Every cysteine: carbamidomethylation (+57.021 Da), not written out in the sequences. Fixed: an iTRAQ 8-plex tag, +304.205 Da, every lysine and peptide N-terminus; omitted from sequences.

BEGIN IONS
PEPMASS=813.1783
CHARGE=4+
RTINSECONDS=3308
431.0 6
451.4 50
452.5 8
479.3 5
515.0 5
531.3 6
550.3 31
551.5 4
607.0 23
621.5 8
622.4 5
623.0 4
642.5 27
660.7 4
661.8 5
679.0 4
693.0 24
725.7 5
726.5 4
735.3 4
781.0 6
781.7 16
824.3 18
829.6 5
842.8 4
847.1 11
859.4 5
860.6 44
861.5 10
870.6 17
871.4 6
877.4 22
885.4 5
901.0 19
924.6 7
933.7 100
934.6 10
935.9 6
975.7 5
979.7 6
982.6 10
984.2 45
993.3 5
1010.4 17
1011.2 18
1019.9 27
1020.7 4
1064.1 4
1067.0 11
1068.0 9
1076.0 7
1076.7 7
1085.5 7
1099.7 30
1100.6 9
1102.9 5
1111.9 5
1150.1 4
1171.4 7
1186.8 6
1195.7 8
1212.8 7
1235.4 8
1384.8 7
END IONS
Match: IIEEAPAAIATPAVFEHM(+15.99)EQCAVK, 0.99
PTMs: oxidation on M18
Error: -6.0 ppm
From protein: Acetyl-CoA carboxylase 1 (Acaca, P11497)
Protein positions: 386-409
Residues whose order the peaks leave open: I1-I2, E3-A5, P6-A8, P12-F15, H17-E19
Annotated peaks: 451.4: y1, 452.5: y1 isotope, 531.3: b2, 550.3: y2, 551.5: y2 isotope, 607.0: b9^2+, 621.5: y3, 642.5: b3-H2O or b10^2+, 661.8: y8^2+, 693.0: b11^2+, 726.5: y9^2+, 781.7: y4, 860.6: b5, 861.5: b5 isotope, 933.7: y13^2+, 984.2: y14^2+, 1019.9: y15^2+, 1067.0: y16-H2O^2+, 1076.0: y16^2+, 1099.7: b8, 1100.6: b8 isotope, 1171.4: b19^2+, 1212.8: b9, 1235.4: b20^2+, 1384.8: b11

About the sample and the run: In terms of species, the sample is from Rattus rattus. Digestion was done with trypsin. Instrument and fragmentation method: LTQ Orbitrap Velos, CID. Expect fragment mass errors of up to 0.5 m/z.